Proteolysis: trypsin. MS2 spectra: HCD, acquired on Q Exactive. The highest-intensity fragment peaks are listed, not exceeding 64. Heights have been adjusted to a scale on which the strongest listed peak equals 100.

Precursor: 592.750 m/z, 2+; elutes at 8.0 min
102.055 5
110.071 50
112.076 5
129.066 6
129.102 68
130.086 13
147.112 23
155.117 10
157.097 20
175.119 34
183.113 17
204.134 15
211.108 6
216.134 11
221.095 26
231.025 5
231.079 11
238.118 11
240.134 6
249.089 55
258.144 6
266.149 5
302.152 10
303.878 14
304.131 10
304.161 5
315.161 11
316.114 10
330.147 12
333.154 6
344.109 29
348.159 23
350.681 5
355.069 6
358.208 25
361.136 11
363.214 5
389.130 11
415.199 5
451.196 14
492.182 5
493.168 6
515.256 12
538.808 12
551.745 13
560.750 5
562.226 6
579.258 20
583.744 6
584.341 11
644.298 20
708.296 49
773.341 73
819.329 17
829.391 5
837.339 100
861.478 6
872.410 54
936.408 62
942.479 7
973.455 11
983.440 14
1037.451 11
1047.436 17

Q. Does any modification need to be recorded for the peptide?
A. Yes, this peptide carries oxidation on M1 and oxidation on M7.

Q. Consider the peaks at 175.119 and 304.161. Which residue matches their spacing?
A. The gap is 129.042, which matches glutamate (E), residue mass 129.043.

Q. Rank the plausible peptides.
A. M(ox)TVEEQM(ox)ER
Assignment confidence: 0.99

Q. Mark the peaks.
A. 102.06 = immonium E, 175.12 = y1, 221.10 = a2, 231.08 = b2-18, 249.09 = b2, 304.16 = y2, 330.15 = b3-18, 348.16 = b3, 451.20 = y3, 515.26 = y4-64, 560.75 = precursor-64^2, 562.23 = y4-17, 579.26 = y4, 583.74 = precursor-18^2, 644.30 = y5-64, 708.30 = y5, 773.34 = y6-64, 819.33 = y6-18, 837.34 = y6, 872.41 = y7-64, 936.41 = y7, 973.46 = y8-64, 1037.45 = y8

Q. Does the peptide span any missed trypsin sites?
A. None.

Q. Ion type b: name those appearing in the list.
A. b2 and b3.